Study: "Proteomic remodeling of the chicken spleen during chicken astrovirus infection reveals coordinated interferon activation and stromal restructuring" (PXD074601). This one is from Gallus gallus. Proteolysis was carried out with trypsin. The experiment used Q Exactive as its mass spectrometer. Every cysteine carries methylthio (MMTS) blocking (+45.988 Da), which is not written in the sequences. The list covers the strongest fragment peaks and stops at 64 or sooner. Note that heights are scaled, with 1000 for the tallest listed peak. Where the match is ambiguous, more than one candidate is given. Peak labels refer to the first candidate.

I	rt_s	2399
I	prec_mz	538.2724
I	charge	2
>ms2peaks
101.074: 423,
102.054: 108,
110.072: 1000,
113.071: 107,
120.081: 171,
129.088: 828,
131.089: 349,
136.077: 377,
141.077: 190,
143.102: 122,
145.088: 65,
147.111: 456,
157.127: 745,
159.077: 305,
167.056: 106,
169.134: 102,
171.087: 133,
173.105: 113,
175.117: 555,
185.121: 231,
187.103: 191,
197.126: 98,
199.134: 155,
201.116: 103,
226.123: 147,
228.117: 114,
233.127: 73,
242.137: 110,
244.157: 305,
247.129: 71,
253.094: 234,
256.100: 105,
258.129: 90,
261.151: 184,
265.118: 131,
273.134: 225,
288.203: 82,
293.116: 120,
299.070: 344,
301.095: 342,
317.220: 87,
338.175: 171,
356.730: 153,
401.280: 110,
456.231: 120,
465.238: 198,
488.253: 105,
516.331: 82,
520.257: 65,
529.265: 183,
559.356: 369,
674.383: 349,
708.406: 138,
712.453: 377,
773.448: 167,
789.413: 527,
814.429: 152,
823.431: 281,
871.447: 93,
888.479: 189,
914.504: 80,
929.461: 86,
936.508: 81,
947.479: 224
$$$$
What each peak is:
* 175.117 = y1
* 789.413 = y7
* 559.356 = y5
* 674.383 = y6
* 947.479 = y9
* 465.238 = y9-18^2
* 529.265 = parent-18^2
* 929.461 = y9-18
* 288.203 = y2
Call: GAGTDDGTLIR
How sure: 99%
Alternative assignments: none in contention
Modifications: none
Elemental formula: C43H74N14O18
Theoretical neutral mass: 1074.5306 Da
Precursor mass error: -0.3 ppm
Intensity explained: 18%
Backbone bonds with an ion: 6 of 10
Observed mass: 1074.530 Da
Order not shown by the fragments: G1-A2, G3-T4, G7-L9